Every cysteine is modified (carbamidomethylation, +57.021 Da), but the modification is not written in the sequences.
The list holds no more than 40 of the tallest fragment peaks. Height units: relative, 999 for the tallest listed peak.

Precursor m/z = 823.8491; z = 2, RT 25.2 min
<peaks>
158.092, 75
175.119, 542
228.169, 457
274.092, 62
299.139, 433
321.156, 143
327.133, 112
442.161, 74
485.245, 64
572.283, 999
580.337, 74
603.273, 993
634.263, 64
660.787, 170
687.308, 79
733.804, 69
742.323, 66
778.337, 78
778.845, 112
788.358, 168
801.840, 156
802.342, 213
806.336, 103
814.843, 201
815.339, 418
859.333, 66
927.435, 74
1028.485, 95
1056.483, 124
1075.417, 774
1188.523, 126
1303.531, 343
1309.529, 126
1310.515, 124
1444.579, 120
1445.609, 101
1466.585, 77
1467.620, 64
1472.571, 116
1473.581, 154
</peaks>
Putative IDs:
#1 YYDCTRTDSFYR (0.99)
Modifications: only the fixed ones
Mass error: +0.3 ppm
Explained intensity: 79%
Cleavages seen: 9 of 11
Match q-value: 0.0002
Peaks accounted for: 158.092 is y_1-NH3, 175.119 is y_1, 299.139 is a_2, 321.156 is y_2-NH3, 327.133 is b_2, 442.161 is b_3, 485.245 is y_3, 572.283 is y_4, 603.273 is y_9²⁺, 660.787 is y_10²⁺, 687.308 is y_5, 733.804 is y_11-NH3²⁺, 742.323 is y_11²⁺, 788.358 is y_6, 814.843 is parent-H2O²⁺, 815.339 is parent-NH3²⁺, 859.333 is b_6, 927.435 is y_7-NH3, 1028.485 is y_8-NH3, 1075.417 is b_8, 1188.523 is y_9-NH3, 1303.531 is y_10-NH3, 1309.529 is b_10, 1444.579 is a_11, 1466.585 is y_11-NH3, 1472.571 is b_11, 1473.581 is b_11 isotope

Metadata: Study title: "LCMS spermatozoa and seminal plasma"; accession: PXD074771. The sample comes from Equus caballus. Ejaculates separated into seminal plasma and sperm pellet; proteins digested and analysed by Vanquish nanoLC with Orbitrap Exploris 240 in DDA mode; Sequest HT search against horse UniProt proteome, 1% FDR. Conditions of this sample: material: spermatozoa (semen pellet). Proteolytic enzyme: trypsin. Which fragmentation method? HCD.